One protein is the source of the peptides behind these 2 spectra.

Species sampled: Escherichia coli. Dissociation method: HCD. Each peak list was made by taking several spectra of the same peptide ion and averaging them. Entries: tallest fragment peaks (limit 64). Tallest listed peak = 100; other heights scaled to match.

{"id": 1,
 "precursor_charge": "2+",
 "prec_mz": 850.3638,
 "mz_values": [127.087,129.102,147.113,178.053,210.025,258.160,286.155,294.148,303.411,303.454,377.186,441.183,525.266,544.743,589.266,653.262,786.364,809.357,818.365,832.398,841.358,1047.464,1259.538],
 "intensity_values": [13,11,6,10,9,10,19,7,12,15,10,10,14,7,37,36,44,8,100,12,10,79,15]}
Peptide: VWFDNRNDPDM[+15.9949]M[+15.9949]K
Estimated confidence: very high
Matched peaks: 129.102 = y1-18; 147.113 = y1; 258.160 = a2; 286.155 = b2; 294.148 = y2; 377.186 = y3-64; 441.183 = y3; 589.266 = y5-64; 653.262 = y5; 818.365 = parent-64^2; 841.358 = parent-18^2; 1047.464 = b8; 1259.538 = b10

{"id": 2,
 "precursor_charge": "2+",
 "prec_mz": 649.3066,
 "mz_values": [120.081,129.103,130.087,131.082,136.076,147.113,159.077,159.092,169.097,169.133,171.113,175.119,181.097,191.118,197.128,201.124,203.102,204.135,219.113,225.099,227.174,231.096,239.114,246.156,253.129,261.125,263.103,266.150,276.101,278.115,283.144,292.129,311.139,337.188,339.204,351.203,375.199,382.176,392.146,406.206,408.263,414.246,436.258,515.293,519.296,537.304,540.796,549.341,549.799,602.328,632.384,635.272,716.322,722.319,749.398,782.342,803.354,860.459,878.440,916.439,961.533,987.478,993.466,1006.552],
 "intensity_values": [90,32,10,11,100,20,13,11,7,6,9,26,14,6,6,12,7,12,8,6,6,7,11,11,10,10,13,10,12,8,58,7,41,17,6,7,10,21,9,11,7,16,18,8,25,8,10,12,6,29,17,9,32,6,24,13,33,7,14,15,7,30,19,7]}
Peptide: YFALSPEDEAR
Estimated confidence: very high
Matched peaks: 120.081 = imm(F); 136.076 = imm(Y); 175.119 = y1; 191.118 = FA-28 internal; 201.124 = LS internal; 219.113 = FA internal; 246.156 = y2; 283.144 = a2; 311.139 = b2; 375.199 = y3; 382.176 = b3; 716.322 = y6; 803.354 = y7; 916.439 = y8; 987.478 = y9

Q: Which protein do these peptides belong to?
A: Penicillin-binding protein activator LpoA (lpoA, P45464).

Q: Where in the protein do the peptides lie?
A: VWFDNRNDPDMMK (210-222), YFALSPEDEAR (421-431).

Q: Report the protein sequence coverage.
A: A total of 24 of 678 residues (4%).